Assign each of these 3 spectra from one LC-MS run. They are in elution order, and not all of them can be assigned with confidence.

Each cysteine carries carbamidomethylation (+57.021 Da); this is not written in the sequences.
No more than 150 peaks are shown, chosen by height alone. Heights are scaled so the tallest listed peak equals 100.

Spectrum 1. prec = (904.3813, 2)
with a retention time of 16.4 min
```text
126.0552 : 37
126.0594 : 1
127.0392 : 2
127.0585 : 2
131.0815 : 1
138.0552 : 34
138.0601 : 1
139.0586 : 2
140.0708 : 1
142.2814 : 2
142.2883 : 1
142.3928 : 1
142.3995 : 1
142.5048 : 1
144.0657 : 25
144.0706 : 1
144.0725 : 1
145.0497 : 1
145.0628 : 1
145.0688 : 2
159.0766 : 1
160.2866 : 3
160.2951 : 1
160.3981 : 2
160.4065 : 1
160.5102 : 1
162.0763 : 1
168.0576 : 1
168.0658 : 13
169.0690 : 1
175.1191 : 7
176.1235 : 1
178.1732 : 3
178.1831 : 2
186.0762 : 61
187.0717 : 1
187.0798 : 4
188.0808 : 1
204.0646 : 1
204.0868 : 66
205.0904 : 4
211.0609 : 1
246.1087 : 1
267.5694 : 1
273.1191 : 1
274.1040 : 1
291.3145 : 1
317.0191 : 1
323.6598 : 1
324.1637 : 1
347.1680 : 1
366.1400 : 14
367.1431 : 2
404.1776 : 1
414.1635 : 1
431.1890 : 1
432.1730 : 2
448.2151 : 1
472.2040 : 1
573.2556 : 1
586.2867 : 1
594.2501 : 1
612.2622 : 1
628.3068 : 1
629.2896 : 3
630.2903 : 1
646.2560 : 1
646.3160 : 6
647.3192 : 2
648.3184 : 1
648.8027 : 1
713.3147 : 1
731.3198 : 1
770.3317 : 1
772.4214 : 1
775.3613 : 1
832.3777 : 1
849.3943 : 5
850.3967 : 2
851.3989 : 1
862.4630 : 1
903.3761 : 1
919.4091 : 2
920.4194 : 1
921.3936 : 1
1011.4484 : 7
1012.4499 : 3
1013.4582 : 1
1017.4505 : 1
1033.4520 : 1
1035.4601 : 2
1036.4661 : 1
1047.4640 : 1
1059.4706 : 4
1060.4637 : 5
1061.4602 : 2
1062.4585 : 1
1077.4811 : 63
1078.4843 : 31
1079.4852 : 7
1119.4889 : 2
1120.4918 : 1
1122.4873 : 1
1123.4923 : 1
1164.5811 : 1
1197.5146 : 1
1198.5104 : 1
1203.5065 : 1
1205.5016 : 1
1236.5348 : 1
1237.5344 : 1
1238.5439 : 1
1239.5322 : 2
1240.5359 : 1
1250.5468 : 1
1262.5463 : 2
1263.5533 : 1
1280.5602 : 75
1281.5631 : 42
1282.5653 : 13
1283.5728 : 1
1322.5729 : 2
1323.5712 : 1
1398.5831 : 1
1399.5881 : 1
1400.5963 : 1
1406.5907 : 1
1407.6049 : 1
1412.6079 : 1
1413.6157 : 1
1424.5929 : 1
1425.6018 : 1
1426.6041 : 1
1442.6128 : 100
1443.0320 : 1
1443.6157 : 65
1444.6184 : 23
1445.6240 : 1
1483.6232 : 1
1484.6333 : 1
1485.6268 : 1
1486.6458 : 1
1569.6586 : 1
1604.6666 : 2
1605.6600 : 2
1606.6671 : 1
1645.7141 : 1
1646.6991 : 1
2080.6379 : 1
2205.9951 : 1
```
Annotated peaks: none
Match: not identified

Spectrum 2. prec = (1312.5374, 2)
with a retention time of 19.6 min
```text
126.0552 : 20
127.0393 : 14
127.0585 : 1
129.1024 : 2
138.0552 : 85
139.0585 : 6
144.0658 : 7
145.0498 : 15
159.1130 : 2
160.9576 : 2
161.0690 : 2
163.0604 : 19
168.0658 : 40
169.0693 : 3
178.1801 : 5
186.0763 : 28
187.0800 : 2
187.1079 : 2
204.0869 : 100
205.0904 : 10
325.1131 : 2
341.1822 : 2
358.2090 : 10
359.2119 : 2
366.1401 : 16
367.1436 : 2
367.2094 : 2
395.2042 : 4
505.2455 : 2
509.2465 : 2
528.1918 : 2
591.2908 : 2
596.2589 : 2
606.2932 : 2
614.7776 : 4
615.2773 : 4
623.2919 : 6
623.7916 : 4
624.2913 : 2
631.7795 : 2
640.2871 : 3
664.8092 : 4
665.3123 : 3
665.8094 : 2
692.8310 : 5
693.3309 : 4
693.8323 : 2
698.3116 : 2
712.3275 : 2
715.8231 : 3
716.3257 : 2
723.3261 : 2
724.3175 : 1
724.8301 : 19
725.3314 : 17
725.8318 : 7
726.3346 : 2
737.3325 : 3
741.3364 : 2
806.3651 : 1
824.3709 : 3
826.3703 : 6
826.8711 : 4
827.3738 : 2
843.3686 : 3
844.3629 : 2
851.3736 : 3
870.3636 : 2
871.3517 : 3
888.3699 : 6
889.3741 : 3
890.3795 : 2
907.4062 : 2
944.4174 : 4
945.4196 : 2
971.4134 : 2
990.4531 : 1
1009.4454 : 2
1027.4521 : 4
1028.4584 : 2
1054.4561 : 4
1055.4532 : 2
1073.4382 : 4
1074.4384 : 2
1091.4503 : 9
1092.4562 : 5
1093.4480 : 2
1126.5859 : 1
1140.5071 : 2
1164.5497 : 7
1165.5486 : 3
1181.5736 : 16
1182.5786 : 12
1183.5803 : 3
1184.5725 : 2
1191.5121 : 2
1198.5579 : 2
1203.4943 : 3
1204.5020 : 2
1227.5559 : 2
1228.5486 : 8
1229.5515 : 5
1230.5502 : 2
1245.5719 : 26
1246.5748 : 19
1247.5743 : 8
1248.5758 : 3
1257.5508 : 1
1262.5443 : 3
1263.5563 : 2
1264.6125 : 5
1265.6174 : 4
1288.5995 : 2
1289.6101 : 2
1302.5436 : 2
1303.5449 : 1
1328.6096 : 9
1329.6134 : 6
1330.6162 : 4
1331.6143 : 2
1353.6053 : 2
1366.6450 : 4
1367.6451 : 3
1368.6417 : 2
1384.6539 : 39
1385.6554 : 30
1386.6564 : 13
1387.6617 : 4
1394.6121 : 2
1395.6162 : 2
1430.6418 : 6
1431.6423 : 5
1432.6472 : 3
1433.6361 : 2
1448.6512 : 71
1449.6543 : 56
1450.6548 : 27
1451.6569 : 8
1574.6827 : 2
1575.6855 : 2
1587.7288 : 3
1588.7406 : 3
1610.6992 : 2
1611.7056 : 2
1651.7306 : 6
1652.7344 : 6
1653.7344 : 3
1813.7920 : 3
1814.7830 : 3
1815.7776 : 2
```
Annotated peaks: 129.1024 y1-H2O; 138.0552 HexNAc fragment; 139.0585 HexNAc fragment isotope; 144.0658 HexNAc fragment; 159.1130 a2; 168.0658 HexNAc-2H2O; 169.0693 HexNAc-2H2O isotope; 186.0763 HexNAc-H2O; 187.0800 HexNAc-H2O isotope; 187.1079 b2; 204.0869 HexNAc; 205.0904 HexNAc isotope; 341.1822 y3-NH3; 358.2090 y3; 359.2119 y3 isotope; 366.1401 HexHexNAc; 367.1436 HexHexNAc isotope; 367.2094 a4; 395.2042 b4; 505.2455 y4; 509.2465 b5; 528.1918 Hex2HexNAc; 606.2932 y5; 623.2919 Y0++; 623.7916 Y0++ isotope; 624.2913 Y0++ 2nd isotope; 640.2871 b6; 723.3261 b7-H2O; 724.8301 Y1++; 725.3314 Y1++ isotope; 725.8318 Y1++ 2nd isotope; 726.3346 Y1++ 3rd isotope; 737.3325 y6; 741.3364 b7; 824.3709 b8-CH4SO; 826.3703 Y2++; 826.8711 Y2++ isotope; 827.3738 Y2++ 2nd isotope; 851.3736 y7; 870.3636 b8-H2O; 871.3517 b8-NH3; 888.3699 b8; 889.3741 b8 isotope; 890.3795 b8 2nd isotope; 971.4134 y8-NH3; 1245.5719 Y0; 1246.5748 Y0 isotope; 1247.5743 Y0 2nd isotope; 1248.5758 Y0 3rd isotope; 1448.6512 Y1; 1449.6543 Y1 isotope; 1450.6548 Y1 2nd isotope; 1451.6569 Y1 3rd isotope; 1651.7306 Y2; 1652.7344 Y2 isotope; 1653.7344 Y2 2nd isotope; 1813.7920 Y3; 1814.7830 Y3 isotope; 1815.7776 Y3 2nd isotope
Match: SVAHNMTM[Oxidation]PNK with an N-glycan of about 1378 Da, composition not settled, 90%

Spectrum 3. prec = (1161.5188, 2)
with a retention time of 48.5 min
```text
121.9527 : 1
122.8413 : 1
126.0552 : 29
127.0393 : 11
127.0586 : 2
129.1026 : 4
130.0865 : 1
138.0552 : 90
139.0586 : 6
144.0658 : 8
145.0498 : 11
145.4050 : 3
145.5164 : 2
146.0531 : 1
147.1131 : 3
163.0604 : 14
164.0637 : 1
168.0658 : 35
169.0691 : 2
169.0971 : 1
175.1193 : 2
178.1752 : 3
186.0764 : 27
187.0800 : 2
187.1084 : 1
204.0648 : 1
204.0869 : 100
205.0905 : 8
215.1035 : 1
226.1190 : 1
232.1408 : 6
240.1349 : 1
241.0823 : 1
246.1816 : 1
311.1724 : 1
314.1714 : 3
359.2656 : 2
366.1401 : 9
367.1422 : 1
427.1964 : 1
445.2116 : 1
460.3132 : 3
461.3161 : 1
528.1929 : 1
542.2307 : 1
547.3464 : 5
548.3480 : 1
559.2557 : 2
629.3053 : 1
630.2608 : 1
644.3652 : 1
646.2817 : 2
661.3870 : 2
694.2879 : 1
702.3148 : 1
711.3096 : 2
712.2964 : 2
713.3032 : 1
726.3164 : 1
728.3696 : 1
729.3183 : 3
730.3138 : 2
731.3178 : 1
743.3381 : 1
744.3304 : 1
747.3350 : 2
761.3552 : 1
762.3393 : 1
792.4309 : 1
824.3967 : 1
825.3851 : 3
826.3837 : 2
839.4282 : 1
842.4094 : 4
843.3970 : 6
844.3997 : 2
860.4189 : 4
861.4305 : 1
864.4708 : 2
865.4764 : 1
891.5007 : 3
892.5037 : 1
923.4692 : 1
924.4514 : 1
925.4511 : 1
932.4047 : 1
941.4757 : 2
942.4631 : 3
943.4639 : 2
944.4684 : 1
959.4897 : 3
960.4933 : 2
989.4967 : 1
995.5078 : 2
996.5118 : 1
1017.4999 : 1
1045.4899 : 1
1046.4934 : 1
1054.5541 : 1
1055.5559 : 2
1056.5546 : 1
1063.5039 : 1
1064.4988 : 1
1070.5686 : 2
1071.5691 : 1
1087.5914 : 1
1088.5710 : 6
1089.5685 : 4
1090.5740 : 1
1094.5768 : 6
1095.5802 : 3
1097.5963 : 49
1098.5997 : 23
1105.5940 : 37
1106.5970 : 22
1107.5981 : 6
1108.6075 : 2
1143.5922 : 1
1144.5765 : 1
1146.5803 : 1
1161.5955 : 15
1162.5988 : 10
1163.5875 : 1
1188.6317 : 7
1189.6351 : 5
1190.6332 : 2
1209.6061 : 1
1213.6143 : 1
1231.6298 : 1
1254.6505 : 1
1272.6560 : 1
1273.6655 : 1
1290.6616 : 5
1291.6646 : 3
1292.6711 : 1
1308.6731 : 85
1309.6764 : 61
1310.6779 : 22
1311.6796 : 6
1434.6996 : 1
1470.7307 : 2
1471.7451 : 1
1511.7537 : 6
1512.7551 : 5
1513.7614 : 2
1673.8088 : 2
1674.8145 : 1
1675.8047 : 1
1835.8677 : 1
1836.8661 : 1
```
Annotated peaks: 129.1026 y1-H2O; 138.0552 HexNAc fragment; 139.0586 HexNAc fragment isotope; 144.0658 HexNAc fragment; 147.1131 y1; 168.0658 HexNAc-2H2O; 169.0691 HexNAc-2H2O isotope; 186.0764 HexNAc-H2O; 187.0800 HexNAc-H2O isotope; 204.0869 HexNAc; 205.0905 HexNAc isotope; 215.1035 b2; 246.1816 y2; 314.1714 b3; 359.2656 y3; 366.1401 HexHexNAc; 367.1422 HexHexNAc isotope; 445.2116 b4; 460.3132 y4; 461.3161 y4 isotope; 528.1929 Hex2HexNAc; 547.3464 y5; 548.3480 y5 isotope; 559.2557 b5; 644.3652 y6-NH3; 646.2817 b6; 661.3870 y6; 729.3183 b7-H2O; 747.3350 b7; 792.4309 y7; 842.4094 b8-H2O; 843.3970 b8-NH3; 844.3997 b8-NH3 isotope; 860.4189 b8; 891.5007 y8; 892.5037 y8 isotope; 941.4757 b9-H2O; 942.4631 b9-NH3; 943.4639 b9-NH3 isotope; 944.4684 b9-NH3 2nd isotope; 959.4897 b9; 960.4933 b9 isotope; 989.4967 y9-NH3; 1105.5940 Y0; 1106.5970 Y0 isotope; 1107.5981 Y0 2nd isotope; 1108.6075 Y0 3rd isotope; 1308.6731 Y1; 1309.6764 Y1 isotope; 1310.6779 Y1 2nd isotope; 1311.6796 Y1 3rd isotope; 1511.7537 Y2; 1512.7551 Y2 isotope; 1513.7614 Y2 2nd isotope; 1673.8088 Y3; 1674.8145 Y3 isotope; 1675.8047 Y3 2nd isotope; 1835.8677 Y4; 1836.8661 Y4 isotope
Match: VDVMN[Glycan:HexNAc2Hex5]STLVK, 90%
Modifications: an N-glycan of composition HexNAc2Hex5 on N5
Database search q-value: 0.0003
Protein: Neural cell adhesion molecule L1-like protein (Chl1, P70232)

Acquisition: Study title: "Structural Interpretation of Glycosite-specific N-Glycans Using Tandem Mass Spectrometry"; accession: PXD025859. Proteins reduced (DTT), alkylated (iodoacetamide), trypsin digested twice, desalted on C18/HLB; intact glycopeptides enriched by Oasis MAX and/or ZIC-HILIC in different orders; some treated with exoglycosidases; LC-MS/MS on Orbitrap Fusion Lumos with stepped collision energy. Sample conditions: organism: Mus musculus; material: brain; treatment: sialidase. Digestion of the proteins employed trypsin. MS2 spectra: HCD, acquired on Orbitrap Fusion Lumos.